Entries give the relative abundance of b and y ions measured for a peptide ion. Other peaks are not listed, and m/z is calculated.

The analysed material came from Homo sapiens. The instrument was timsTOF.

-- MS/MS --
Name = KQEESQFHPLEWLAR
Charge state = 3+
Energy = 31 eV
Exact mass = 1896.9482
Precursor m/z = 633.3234
mz	height (%)	ion
359.240	48	y3+
511.283	36	y8++
545.319	47	y4+
602.278	39	b5+
674.362	55	y5+
692.362	33	y11++
730.337	40	b6+
756.883	69	y12++
821.405	58	y13++
826.907	89	b13++
862.426	19	b14++
877.405	67	b7+
884.499	100	y7+
885.434	75	y14++
1014.464	46	b8+

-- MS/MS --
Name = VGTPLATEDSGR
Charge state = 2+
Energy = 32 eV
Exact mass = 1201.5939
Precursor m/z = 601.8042
mz	height (%)	ion
319.172	94	y3+
434.199	85	y4+
539.319	52	b6+
563.242	82	y5+
664.290	100	y6+
735.327	60	y7+
848.411	91	y8+
945.464	52	y9+
1103.533	49	y11+

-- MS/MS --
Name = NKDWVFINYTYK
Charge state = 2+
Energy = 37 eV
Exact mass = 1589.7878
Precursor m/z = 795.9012
mz	height (%)	ion
358.172	88	b3+
544.251	100	b4+
574.287	71	y4+
643.320	35	b5+
688.330	33	y5+
903.472	37	b7+
948.483	63	y7+
1017.515	47	b8+
1047.551	27	y8+
1233.630	55	y9+
1348.657	49	y10+

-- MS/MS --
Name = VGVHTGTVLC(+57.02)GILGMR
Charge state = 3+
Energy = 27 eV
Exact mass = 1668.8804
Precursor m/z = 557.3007
mz	height (%)	ion
476.265	80	y4+
589.349	97	y5+
646.370	96	y6+
652.341	35	b7+
751.410	38	b8+
806.401	100	y7+
864.494	28	b9+
1176.623	44	y11+

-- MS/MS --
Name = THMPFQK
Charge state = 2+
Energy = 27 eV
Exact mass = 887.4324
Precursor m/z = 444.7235
mz	height (%)	ion
239.114	57	b2+
275.171	45	y2+
370.154	76	b3+
422.240	48	y3+
467.207	19	b4+
519.293	57	y4+
614.276	100	b5+
650.333	65	y5+
742.334	22	b6+

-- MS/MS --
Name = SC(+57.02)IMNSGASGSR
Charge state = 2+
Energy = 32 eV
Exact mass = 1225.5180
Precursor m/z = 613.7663
mz	height (%)	ion
248.070	31	b2+
319.172	22	y3+
361.154	21	b3+
406.204	19	y4+
477.242	11	y5+
492.194	15	b4+
534.263	20	y6+
606.237	9	b5+
621.295	15	y7+
693.269	17	b6+
735.338	57	y8+
821.328	19	b8+
866.378	100	y9+
979.463	25	y10+

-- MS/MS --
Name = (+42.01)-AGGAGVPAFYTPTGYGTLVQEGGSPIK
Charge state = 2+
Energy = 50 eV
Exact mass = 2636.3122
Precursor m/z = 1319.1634
mz	height (%)	ion
356.156	55	b5+
444.282	100	y4+
455.225	34	b6+
770.383	66	b9+
815.426	69	y8+
914.494	67	y9+
933.446	89	b10+
1034.494	51	b11+
1185.647	50	y12+

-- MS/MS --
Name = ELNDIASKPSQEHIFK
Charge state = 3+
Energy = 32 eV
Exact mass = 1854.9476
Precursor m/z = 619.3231
mz	height (%)	ion
243.134	35	b2+
294.181	27	y2+
407.265	16	y3+
472.204	18	b4+
484.756	6	b9++
493.259	17	y8++
528.272	20	b10++
544.324	21	y4+
557.306	52	y9++
585.288	12	b5+
592.301	10	b11++
600.822	43	y10++
636.341	55	y11++
656.325	14	b6+
673.367	21	y5+
692.883	71	y12++
743.357	12	b7+
750.396	100	y13++
801.425	20	y6+
807.418	40	y14++
855.428	13	b15++
863.960	20	y15++
888.457	14	y7+
968.505	14	b9+
985.510	51	y8+
1200.637	14	y10+
1271.674	8	y11+
1384.758	26	y12+

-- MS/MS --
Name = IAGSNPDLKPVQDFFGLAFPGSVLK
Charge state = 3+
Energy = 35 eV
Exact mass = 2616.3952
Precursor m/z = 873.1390
mz	height (%)	ion
540.278	35	b6+
600.372	28	y6+
668.349	40	b13++
741.883	100	b14++
747.440	45	y7+
768.389	34	b8+
815.417	13	b15++
818.477	17	y8+
843.928	50	b16++
861.467	32	y16++
896.484	38	b9+
900.470	68	b17++
925.514	34	y17++
931.561	43	y9+
935.989	27	b18++
988.583	42	y10+
993.536	38	b10+
1009.523	38	b19++
1039.570	29	y19++
1088.096	38	y20++
1135.651	11	y11+
1145.118	32	y21++
1217.144	17	y23++
1252.663	24	y24++
1282.719	22	y12+
1397.746	14	y13+

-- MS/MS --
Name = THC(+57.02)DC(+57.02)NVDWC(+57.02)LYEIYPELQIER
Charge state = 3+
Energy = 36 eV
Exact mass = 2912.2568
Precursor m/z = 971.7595
mz	height (%)	ion
304.162	28	y2+
417.246	12	y3+
442.745	35	y7++
444.160	10	b7++
501.674	13	b8++
524.277	34	y8++
545.304	18	y4+
580.819	28	y9++
594.714	16	b9++
645.340	10	y10++
658.388	11	y5+
674.202	11	b5+
674.729	14	b10++
726.872	10	y11++
731.271	12	b11++
783.414	11	y12++
787.431	8	y6+
788.245	8	b6+
812.802	14	b12++
863.429	12	y13++
877.324	53	b13++
884.484	100	y7+
887.313	24	b7+
933.866	67	b14++
956.469	15	y14++
1002.340	12	b8+
1013.983	12	y15++
1015.398	45	b15++
1047.547	79	y8+
1128.445	12	b17++
1160.631	15	y9+
1184.987	8	b18++
1188.420	12	b9+
1200.554	9	y18++
1249.016	6	b19++
1289.674	12	y10+
1305.559	15	b20++
1338.082	7	y20++
1348.450	7	b10+
1370.080	5	b21++
1452.737	7	y11+
1461.534	9	b11+
1565.821	9	y12+
1624.598	5	b12+

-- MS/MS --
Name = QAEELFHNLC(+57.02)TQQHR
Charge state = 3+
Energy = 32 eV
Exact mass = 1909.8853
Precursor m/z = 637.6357
mz	height (%)	ion
312.178	61	y2+
440.236	49	y3+
528.754	42	y8++
568.295	40	y4+
571.272	100	b5+
597.283	47	y9++
669.343	53	y5+
670.817	65	y10++
672.306	70	b11++
727.359	57	y11++
791.881	38	y12++
829.373	38	y6+
856.402	41	y13++
868.894	43	b14++
891.921	88	y14++
942.457	24	y7+
1056.500	58	y8+
1193.559	29	y9+

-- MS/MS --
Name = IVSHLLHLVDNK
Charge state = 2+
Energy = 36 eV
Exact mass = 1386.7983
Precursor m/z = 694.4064
mz	height (%)	ion
261.156	85	y2+
376.183	20	y3+
437.251	53	b4+
475.251	27	y4+
550.335	59	b5+
588.335	50	y5+
663.419	36	b6+
725.394	20	y6+
800.478	27	b7+
838.478	100	y7+
913.562	23	b8+
951.562	74	y8+
1012.630	41	b9+
1088.621	23	y9+
1127.657	21	b10+
1175.653	25	y10+